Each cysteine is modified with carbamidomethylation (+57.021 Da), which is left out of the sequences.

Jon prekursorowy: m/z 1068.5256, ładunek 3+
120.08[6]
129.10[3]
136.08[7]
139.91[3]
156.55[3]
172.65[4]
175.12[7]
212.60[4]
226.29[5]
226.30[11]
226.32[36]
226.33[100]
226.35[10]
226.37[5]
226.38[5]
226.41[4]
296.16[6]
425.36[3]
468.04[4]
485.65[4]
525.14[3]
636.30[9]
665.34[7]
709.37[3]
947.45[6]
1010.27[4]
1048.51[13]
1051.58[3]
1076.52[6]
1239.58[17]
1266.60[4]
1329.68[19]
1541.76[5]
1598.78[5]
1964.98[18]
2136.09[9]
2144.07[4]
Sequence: KSDLFQEDLYPPTAGPDPALTAEEWLSGR 0.90
Mods: none
Chemical formula: C144H215N35O48
Error: +2.8 ppm
Bonds covered: 9 of 28
From protein: Coronin-1A (Coro1a, Q91ZN1)
Assigned peaks:
175.12	y1
947.45	y8
1048.51	y9
1329.68	y12
665.34	y12^2
1541.76	y14
1598.78	y15
1964.98	y19
296.16	b5^2
1076.52	b9
1239.58	b10
120.08	imm(F)
136.08	imm(Y)

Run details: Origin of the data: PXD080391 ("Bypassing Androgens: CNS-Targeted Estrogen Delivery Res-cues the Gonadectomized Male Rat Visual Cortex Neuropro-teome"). The sample is from Rattus norvegicus. The sample: strain: Brown Norway; material: visual cortex; treatment: orchiectomy. Enzymatic digestion was performed using trypsin. Analysis was carried out on Orbitrap Exploris 480.